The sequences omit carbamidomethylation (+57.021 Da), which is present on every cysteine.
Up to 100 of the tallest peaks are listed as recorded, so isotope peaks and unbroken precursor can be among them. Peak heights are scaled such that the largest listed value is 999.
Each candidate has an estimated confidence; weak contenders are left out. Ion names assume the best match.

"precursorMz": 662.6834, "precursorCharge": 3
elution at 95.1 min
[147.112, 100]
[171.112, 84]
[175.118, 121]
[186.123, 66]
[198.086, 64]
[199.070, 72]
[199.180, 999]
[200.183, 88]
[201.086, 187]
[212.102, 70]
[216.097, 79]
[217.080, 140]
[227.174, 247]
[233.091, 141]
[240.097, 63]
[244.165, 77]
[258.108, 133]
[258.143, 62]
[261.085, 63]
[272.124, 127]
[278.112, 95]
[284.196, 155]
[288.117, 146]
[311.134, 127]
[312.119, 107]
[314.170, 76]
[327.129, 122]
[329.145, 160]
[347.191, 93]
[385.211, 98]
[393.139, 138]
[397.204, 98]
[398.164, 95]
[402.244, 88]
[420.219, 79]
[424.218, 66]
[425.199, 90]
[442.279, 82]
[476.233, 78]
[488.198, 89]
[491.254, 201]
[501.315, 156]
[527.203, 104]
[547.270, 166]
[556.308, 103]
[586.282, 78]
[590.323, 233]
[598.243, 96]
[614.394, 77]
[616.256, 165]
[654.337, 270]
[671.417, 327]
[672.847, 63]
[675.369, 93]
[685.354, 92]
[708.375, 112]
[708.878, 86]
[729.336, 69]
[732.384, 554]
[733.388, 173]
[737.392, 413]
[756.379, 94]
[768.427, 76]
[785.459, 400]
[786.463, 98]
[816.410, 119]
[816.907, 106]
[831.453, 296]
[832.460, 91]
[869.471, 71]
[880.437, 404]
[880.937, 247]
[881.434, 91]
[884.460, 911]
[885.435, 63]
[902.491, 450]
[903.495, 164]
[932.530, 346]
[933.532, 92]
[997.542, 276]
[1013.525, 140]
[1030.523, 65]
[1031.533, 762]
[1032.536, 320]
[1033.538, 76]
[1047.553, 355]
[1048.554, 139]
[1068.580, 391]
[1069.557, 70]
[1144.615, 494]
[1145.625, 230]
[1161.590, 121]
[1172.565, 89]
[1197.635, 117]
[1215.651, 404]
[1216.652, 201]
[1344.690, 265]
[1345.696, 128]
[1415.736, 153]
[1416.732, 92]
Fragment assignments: y1 +K at 147.11; y3 +AE at 347.19; y4 +E at 476.23; y5 +A at 547.27; y6 +K at 675.37; y7 +G at 732.38; y8 +V at 831.45; y9 +A at 902.49; y10 +E at 1031.53; y11 +I at 1144.62; y12 +A at 1215.65; y13 +E at 1344.69; y13^2+ at 672.85; y14 +A at 1415.74; y14^2+ at 708.38; y16^2+ +SE at 816.41; y18^2+ +GA at 880.44; b2 +LI at 227.17; b3 +G at 284.20; y2-18 at 258.14; y10-18 at 1013.53; y12-18 at 1197.64; a2 at 199.18; internal-IG at 171.11; internal-GK at 186.12; internal-GAS-18 at 198.09; internal-SE-18 at 199.07; internal-EA at 201.09; internal-GAS at 216.10; internal-SE at 217.08; internal-AEA at 272.12; internal-ASE at 288.12; internal-EAI at 314.17; a2 isotope at 200.18; y14^2+ isotope at 708.88; y7 isotope at 733.39; y16^2+ isotope at 816.91; y8 isotope at 832.46; y18^2+ isotope at 880.94; y18^2+ 2nd isotope at 881.43; y9 isotope at 903.50; y10 isotope at 1032.54; y10 2nd isotope at 1033.54; y11 isotope at 1145.63; y12 isotope at 1216.65; y13 isotope at 1345.70; y14 isotope at 1416.73
Assignment: LIGASEAEAIEAVGKAEAEK, 99%
Mods: none
Monoisotopic mass: 1985.0317 Da
Precursor mass error: -1.7 ppm
Bonds covered: 16 of 19
From protein: FLOT (MEDL_4428, A0A8S3Q062)
Taxon: Mytilus edulis
Observed mass: 1985.028 Da
Residues the ladder does not order: S5-E6, A18-E19
Apparently also in the isolation window: QEAIFFVAGTSR (2+, m/z 663.34): y1 at 175.12; b2 at 258.11; b3 at 329.15; y4 at 420.22; y5 at 491.25; y6 at 590.32; y7 at 737.39; y8 at 884.46; y9 at 997.54; y10 at 1068.58

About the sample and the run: Species of origin: Mytilus edulis. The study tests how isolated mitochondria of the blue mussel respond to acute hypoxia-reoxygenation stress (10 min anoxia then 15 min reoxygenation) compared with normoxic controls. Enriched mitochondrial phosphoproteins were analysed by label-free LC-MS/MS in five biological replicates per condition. Sample conditions: material: digestive gland mitochondria; extract: phosphoprotein enrichment; treatment: hypoxia-reoxygenation (10 min anoxia, 15 min reoxygenation). The digestion used trypsin. Recorded on Q Exactive.